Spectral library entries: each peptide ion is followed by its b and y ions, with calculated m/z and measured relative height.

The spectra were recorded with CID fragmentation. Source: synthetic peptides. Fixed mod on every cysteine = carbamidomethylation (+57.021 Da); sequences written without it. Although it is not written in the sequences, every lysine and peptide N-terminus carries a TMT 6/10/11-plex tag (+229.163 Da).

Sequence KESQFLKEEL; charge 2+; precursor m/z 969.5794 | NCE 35
539.818, Intensität 10 <b5 2+>
587.428, Intensität 120 <b1>
596.361, Intensität 20 <b6 2+>
611.848, Intensität 10 <y8 2+>
676.369, Intensität 10 <y9 2+>
716.471, Intensität 160 <b2>
747.445, Intensität 130 <y4>
774.990, Intensität 460 <b7 2+>
803.503, Intensität 30 <b3>
839.511, Intensität 669 <b8 2+>
860.529, Intensität 80 <y5>
904.032, Intensität 999 <b9 2+>
931.561, Intensität 90 <b4>
1007.597, Intensität 90 <y6>
1078.630, Intensität 100 <b5>
1135.656, Intensität 20 <y7>
1191.714, Intensität 110 <b6>
1222.688, Intensität 150 <y8>
1351.731, Intensität 110 <y9>

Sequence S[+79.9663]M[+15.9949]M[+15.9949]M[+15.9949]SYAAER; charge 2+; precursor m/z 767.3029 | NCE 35
304.162, Intensität 230 <y2>
305.153, Intensität 40 <y5 2+>
375.199, Intensität 509 <y3>
397.169, Intensität 709 <b1>
422.187, Intensität 10 <y7 2+>
446.236, Intensität 789 <y4>
495.705, Intensität 100 <y8 2+>
544.204, Intensität 190 <b2>
569.222, Intensität 50 <y9 2+>
609.299, Intensität 679 <y5>
691.239, Intensität 410 <b3>
696.331, Intensität 999 <y6>
838.275, Intensität 250 <b4>
843.367, Intensität 500 <y7>
925.307, Intensität 170 <b5>
990.402, Intensität 340 <y8>
1088.370, Intensität 180 <b6>
1137.437, Intensität 729 <y9>
1159.407, Intensität 460 <b7>
1230.444, Intensität 250 <b8>
1359.487, Intensität 759 <b9>

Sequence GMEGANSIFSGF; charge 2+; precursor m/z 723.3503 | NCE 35
223.108, Intensität 20 <y2>
310.140, Intensität 130 <y3>
418.232, Intensität 30 <b2>
457.208, Intensität 470 <y4>
547.275, Intensität 60 <b3>
570.292, Intensität 110 <y5>
604.296, Intensität 60 <b4>
657.324, Intensität 80 <y6>
675.333, Intensität 190 <b5>
771.367, Intensität 60 <y7>
789.376, Intensität 100 <b6>
876.408, Intensität 130 <b7>
899.426, Intensität 30 <y9>
989.492, Intensität 999 <b8>
1028.468, Intensität 20 <y10>
1136.561, Intensität 350 <b9>
1223.593, Intensität 30 <b10>
1280.614, Intensität 30 <b11>

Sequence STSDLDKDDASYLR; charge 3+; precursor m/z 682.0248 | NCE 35
317.202, Intensität 20 <b1>
418.250, Intensität 20 <b2>
451.266, Intensität 10 <y3>
505.282, Intensität 20 <b3>
538.298, Intensität 20 <y4>
598.827, Intensität 569 <y8 2+>
603.343, Intensität 60 <b7 2+>
609.336, Intensität 619 <y5>
620.309, Intensität 470 <b4>
656.341, Intensität 30 <y9 2+>
660.856, Intensität 300 <b8 2+>
712.883, Intensität 719 <y10 2+>
718.369, Intensität 999 <b9 2+>
724.362, Intensität 230 <y6>
733.393, Intensität 20 <b5>
753.888, Intensität 70 <b10 2+>
770.396, Intensität 20 <y11 2+>
797.404, Intensität 170 <b11 2+>
813.912, Intensität 40 <y12 2+>
839.389, Intensität 20 <y7>
848.420, Intensität 390 <b6>
864.436, Intensität 50 <y13 2+>
878.936, Intensität 210 <b12 2+>
935.478, Intensität 210 <b13 2+>
1196.647, Intensität 10 <y8>

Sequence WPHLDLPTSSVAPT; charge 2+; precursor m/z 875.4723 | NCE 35
288.155, Intensität 10 <y3>
416.250, Intensität 20 <b1>
595.332, Intensität 20 <b8 2+>
638.848, Intensität 40 <b9 2+>
650.361, Intensität 10 <b3>
682.364, Intensität 70 <b10 2+>
731.898, Intensität 100 <b11 2+>
759.388, Intensität 40 <y8>
763.445, Intensität 20 <b4>
767.417, Intensität 999 <b12 2+>
815.943, Intensität 20 <b13 2+>
878.472, Intensität 10 <b5>
991.556, Intensität 130 <b6>
1189.657, Intensität 10 <b8>
1334.695, Intensität 10 <y13>
1462.789, Intensität 40 <b11>
1533.826, Intensität 100 <b12>